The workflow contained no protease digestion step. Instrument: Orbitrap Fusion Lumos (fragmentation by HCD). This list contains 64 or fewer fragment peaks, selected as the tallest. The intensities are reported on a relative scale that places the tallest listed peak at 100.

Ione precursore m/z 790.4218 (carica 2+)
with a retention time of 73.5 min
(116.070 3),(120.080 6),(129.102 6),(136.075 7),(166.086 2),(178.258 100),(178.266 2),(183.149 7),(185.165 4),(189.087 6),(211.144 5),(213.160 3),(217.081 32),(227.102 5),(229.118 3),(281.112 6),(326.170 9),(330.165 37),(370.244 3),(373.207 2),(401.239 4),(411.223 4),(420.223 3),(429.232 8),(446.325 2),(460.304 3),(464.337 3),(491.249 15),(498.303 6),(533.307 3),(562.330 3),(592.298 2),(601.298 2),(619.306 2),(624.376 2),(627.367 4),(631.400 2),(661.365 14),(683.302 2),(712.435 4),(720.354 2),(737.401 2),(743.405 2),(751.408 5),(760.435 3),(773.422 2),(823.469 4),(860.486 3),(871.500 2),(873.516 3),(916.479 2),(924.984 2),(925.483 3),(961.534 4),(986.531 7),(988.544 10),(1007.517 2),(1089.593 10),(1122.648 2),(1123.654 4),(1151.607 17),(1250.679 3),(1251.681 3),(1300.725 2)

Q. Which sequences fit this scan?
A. SELVYGAKLQPLDF
Estimated probability: 0.99

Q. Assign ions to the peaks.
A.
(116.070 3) unknown,(120.080 6) Imm-F,(129.102 6) unknown,(136.075 7) Imm-Y,(166.086 2) y1,(178.258 100) unknown,(178.266 2) unknown,(183.149 7) int PL-28,(185.165 4) int LV-28,(189.087 6) a2,(211.144 5) int PL,(213.160 3) int LV,(217.081 32) b2,(227.102 5) unknown,(229.118 3) int LD,(281.112 6) y2,(326.170 9) int PLD,(330.165 37) b3,(370.244 3) int KLQ,(373.207 2) unknown,(401.239 4) a4,(411.223 4) b4-18,(420.223 3) int YGAK,(429.232 8) b4,(446.325 2) unknown,(460.304 3) unknown,(464.337 3) unknown,(491.249 15) y4,(498.303 6) unknown,(533.307 3) unknown,(562.330 3) unknown,(592.298 2) b5,(601.298 2) y5-18,(619.306 2) y5,(624.376 2) unknown,(627.367 4) unknown,(631.400 2) unknown,(661.365 14) unknown,(683.302 2) unknown,(712.435 4) unknown,(720.354 2) b7,(737.401 2) unknown,(743.405 2) unknown,(751.408 5) unknown,(760.435 3) unknown,(773.422 2) unknown,(823.469 4) unknown,(860.486 3) y7,(871.500 2) unknown,(873.516 3) unknown,(916.479 2) unknown,(924.984 2) unknown,(925.483 3) unknown,(961.534 4) b9,(986.531 7) unknown,(988.544 10) y9,(1007.517 2) unknown,(1089.593 10) b10,(1122.648 2) unknown,(1123.654 4) unknown,(1151.607 17) y10,(1250.679 3) y11,(1251.681 3) y11 M+1,(1300.725 2) unknown